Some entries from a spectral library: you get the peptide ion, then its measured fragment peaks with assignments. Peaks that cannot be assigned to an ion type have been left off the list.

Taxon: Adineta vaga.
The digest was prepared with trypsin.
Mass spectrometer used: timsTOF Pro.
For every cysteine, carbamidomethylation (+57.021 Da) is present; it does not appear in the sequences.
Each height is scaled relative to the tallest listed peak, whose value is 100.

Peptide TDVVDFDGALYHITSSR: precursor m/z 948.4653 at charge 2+
288.154: 6 = a3
298.138: 5 = b3-H2O
316.150: 62 = b3
349.182: 17 = y3
415.221: 14 = b4
450.234: 52 = y4
512.240: 16 = b5-H2O
530.245: 55 = b5
552.794: 9 = y10++
563.314: 44 = y5
610.317: 5 = y11++
649.322: 7 = a6
659.307: 7 = b6-H2O
677.315: 15 = b6
683.346: 6 = y6-NH3
683.841: 21 = y12++
700.374: 100 = y6
741.357: 29 = y13++
774.334: 6 = b7-H2O
790.889: 43 = y14++
792.343: 25 = b7
840.422: 37 = y15++
849.371: 9 = b8
863.438: 90 = y7
892.405: 8 = a9
897.927: 6 = y16++
920.400: 20 = b9
939.456: 21 = precursor-H2O++
976.520: 45 = y8
1033.482: 13 = b10
1047.562: 22 = y9
1104.580: 61 = y10
1219.610: 32 = y11
1333.600: 8 = b12
1366.684: 12 = y12
1367.679: 18 = y12 isotope
1481.698: 21 = y13
1580.777: 6 = y14
Confidence: 0.99

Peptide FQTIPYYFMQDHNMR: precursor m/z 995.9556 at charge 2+
276.136: 39 = b2
306.159: 8 = y2
349.189: 8 = a3
359.171: 98 = b3-H2O
360.153: 5 = b3-NH3
377.183: 100 = b3
424.189: 7 = int(PYY)
472.256: 60 = b4-H2O
490.270: 25 = b4
557.262: 32 = y4
672.290: 13 = y5
742.325: 5 = y11-H2O++
751.322: 99 = y11++
782.350: 6 = y6-H2O
800.347: 11 = y6
807.874: 13 = y12++
858.385: 15 = y13++
895.422: 5 = b7-H2O
896.435: 7 = b7-NH3
913.898: 6 = y14-NH3++
931.389: 36 = y7
986.952: 10 = precursor-H2O++
987.441: 18 = precursor-NH3++
1078.450: 28 = y8
1241.532: 5 = y9
1501.632: 54 = y11
1502.639: 72 = y11 isotope
Confidence: 0.99

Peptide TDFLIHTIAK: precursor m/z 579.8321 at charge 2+
233.164: 6 = int(FL-CO)
261.163: 5 = int(FL)
331.237: 10 = y3
346.142: 6 = b3-H2O
352.200: 15 = int(IHT)
364.152: 40 = b3
376.188: 7 = int(DFL)
398.257: 7 = y7++
423.235: 6 = int(HTIA)
432.284: 35 = y4
465.284: 23 = int(LIHT)
471.795: 31 = y8++
477.237: 22 = b4
511.306: 19 = int(FLIH)
529.310: 10 = y9++
551.334: 18 = y5-H2O
569.342: 90 = y5
570.824: 7 = precursor-H2O++
664.416: 12 = y6-H2O
682.426: 100 = y6
709.367: 5 = b6-H2O
727.382: 10 = b6
777.497: 9 = y7-H2O
795.508: 43 = y7
810.411: 7 = b7-H2O
828.418: 9 = b7
941.513: 9 = b8
942.580: 31 = y8
1057.606: 9 = y9
Confidence: 0.99

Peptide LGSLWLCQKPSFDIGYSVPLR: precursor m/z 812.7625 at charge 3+
240.134: 10 = b3-H2O
258.148: 5 = b3
353.222: 13 = b4-H2O
371.227: 17 = b4
385.259: 23 = y3
417.190: 6 = int(CQK)
444.222: 7 = int(GSLW)
484.329: 12 = y4
529.317: 22 = a5
530.278: 9 = int(LCQK)
539.302: 14 = b5-H2O
557.310: 39 = b5
560.270: 5 = int(PSFDI)
571.355: 34 = y5
652.383: 6 = b6-H2O
670.395: 19 = b6
675.852: 18 = y12++
734.420: 39 = y6
739.906: 13 = y13++
740.403: 20 = y13++ isotope
766.884: 29 = b13++
791.442: 100 = y7
795.417: 4 = y14-NH3++
803.934: 8 = y14++
806.761: 6 = precursor-H2O+++
807.090: 13 = precursor-NH3+++
814.422: 6 = b14-H2O++
823.426: 13 = b14++
851.931: 11 = b15++
883.948: 43 = y15++
904.521: 24 = y8
940.490: 42 = y16++
940.997: 63 = y16++ isotope
958.472: 8 = b8
1019.554: 13 = y9
1033.533: 44 = y17++
1086.579: 10 = b9
1090.070: 8 = y18++
1162.102: 11 = y20++
1350.696: 7 = y12
Confidence: 0.99

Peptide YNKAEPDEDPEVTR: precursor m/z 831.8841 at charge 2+
278.114: 4 = b2
389.181: 4 = b3-NH3
406.207: 4 = b3
457.157: 4 = int(PDED)
459.235: 5 = b4-H2O
477.249: 30 = b4
578.292: 7 = a5
584.295: 4 = y5-NH3
589.258: 7 = b5-NH3
601.334: 57 = y5
606.286: 94 = b5
684.823: 4 = y12-NH3++
693.331: 27 = y12++
716.357: 5 = y6
818.383: 6 = b7
822.884: 6 = precursor-H2O++
823.378: 15 = precursor-NH3++
823.886: 17 = precursor-NH3++ isotope
845.403: 9 = y7
947.400: 5 = b8
1057.480: 100 = y9
1062.438: 25 = b9
1186.527: 22 = y10
1257.558: 12 = y11
Confidence: 0.99